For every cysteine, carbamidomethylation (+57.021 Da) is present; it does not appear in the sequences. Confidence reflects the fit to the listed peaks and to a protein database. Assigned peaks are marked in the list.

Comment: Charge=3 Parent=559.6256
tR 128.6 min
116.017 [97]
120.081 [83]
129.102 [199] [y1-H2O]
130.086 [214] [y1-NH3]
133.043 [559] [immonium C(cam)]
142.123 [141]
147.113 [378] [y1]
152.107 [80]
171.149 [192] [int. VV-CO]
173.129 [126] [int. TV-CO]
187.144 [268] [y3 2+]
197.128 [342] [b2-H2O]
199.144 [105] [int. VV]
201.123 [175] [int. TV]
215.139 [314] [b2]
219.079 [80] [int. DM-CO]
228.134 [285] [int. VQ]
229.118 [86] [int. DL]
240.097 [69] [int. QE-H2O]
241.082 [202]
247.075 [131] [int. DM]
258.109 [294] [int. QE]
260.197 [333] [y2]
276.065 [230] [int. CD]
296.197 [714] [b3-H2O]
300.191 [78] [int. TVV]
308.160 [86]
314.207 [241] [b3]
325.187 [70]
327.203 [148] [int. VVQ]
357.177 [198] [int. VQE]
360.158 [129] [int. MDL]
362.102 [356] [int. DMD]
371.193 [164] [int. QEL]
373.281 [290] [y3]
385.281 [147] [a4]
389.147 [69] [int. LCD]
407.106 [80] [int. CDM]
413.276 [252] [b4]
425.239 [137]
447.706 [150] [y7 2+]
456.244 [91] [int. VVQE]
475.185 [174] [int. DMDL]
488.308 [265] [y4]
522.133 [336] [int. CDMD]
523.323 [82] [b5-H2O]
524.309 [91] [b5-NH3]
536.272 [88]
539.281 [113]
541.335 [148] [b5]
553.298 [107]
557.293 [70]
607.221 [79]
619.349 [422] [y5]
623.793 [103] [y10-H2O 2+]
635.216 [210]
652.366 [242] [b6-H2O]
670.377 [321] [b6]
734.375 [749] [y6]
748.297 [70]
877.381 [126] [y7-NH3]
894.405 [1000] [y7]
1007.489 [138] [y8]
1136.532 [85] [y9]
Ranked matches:
  LTVVQELCDMDLLK - very strong
Mass error: +1.5 ppm
Explained intensity: 88%
Bonds covered: 12 of 13
Protein's organism: Nematostella vectensis
Neutral mass: 1675.855 Da
Peptide ends: one end was not made by the enzyme

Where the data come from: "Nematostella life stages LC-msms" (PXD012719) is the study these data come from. This sample is of Nematostella vectensis origin. The peptides come from proteins digested with trypsin. For these measurements the instrument was Q Exactive and fragmentation was done by HCD.